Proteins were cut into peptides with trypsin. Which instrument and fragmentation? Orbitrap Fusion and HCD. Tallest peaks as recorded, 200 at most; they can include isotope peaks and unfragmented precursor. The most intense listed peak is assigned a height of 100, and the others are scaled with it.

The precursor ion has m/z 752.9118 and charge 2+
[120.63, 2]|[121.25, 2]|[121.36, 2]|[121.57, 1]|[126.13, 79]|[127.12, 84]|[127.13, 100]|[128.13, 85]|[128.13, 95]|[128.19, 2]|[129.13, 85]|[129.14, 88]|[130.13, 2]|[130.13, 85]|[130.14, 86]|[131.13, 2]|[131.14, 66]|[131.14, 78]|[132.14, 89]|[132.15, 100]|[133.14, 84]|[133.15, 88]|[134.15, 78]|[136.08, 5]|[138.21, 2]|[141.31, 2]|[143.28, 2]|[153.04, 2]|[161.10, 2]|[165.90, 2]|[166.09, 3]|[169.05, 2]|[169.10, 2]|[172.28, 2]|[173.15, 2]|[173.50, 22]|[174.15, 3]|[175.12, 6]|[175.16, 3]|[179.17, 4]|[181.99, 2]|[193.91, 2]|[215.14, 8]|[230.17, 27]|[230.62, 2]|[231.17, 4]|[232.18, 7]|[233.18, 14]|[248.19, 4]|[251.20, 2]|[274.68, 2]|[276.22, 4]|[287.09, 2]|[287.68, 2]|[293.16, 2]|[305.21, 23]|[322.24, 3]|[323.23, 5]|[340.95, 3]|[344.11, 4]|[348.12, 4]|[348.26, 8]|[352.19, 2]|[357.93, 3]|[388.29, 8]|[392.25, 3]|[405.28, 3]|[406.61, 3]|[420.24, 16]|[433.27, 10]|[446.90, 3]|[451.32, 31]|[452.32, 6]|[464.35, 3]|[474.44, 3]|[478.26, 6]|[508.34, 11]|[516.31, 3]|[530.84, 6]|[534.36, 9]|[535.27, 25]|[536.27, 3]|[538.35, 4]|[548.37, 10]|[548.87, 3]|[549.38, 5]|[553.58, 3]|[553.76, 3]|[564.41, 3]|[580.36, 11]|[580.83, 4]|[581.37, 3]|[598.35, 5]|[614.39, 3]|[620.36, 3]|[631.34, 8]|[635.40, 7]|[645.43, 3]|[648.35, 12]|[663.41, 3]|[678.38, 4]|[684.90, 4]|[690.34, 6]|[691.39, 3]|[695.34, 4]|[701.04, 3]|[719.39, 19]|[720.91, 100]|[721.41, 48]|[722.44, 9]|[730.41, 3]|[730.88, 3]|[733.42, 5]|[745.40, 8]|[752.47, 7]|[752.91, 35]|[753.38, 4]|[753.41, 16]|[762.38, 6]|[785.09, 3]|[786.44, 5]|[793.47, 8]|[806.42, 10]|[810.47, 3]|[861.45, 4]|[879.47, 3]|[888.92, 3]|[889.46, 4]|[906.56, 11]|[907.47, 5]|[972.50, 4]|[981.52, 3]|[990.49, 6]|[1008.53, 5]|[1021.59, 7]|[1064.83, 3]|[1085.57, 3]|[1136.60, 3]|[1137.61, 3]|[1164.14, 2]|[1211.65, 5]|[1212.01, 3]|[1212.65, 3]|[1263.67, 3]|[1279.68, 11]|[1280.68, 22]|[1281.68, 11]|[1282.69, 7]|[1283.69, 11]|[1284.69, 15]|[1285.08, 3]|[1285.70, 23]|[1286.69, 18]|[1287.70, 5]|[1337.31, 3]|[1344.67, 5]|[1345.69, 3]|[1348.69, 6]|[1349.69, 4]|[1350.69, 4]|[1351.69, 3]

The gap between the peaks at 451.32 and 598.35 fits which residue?
The gap is 147.03, which matches methionine (M) with oxidation, residue mass 147.04.

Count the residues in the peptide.
8 amino acid residues.

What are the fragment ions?
reporter	126.13
reporter	127.12
reporter	127.13
reporter	128.13
reporter	128.13
reporter	129.13
reporter	129.14
reporter	130.13
reporter	130.13
reporter	130.14
reporter	131.13
reporter	131.14
reporter	131.14
reporter	132.14
reporter	132.15
reporter	133.14
reporter	133.15
reporter	134.15
cleaved tag	305.21
a1	392.25
b1	420.24
y1	451.32
y1 13C	452.32
y2-CH4SO	534.36
b2	535.27
b2 13C	536.27
y2	598.35
a3	620.36
y3-CH4SO	635.40
b3	648.35
a4	691.39
b4	719.39
prec-CH4SO++	720.91
prec-CH4SO++ 13C	721.41
y4-CH4SO	722.44
prec++	752.91
prec++ 13C	753.41
y4	786.44
y5-CH4SO	793.47
b5	806.42
a6	879.47
b6-H2O	889.46
y6-CH4SO	906.56
b6	907.47
y7-CH4SO	1021.59

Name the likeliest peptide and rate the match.
(+304.21)-DDLASTM(+15.99)K(+304.21) [99%]

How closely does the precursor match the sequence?
The expected m/z is 752.9123, making the error -0.6 ppm.

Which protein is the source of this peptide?
Galactose-1-phosphate uridylyltransferase (Galt, P43424), residues 273 to 280.

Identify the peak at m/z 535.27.
The ion b2 accounts for m/z 535.27: the first 2 residues (DD), charge 1+.

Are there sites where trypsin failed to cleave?
No site was missed.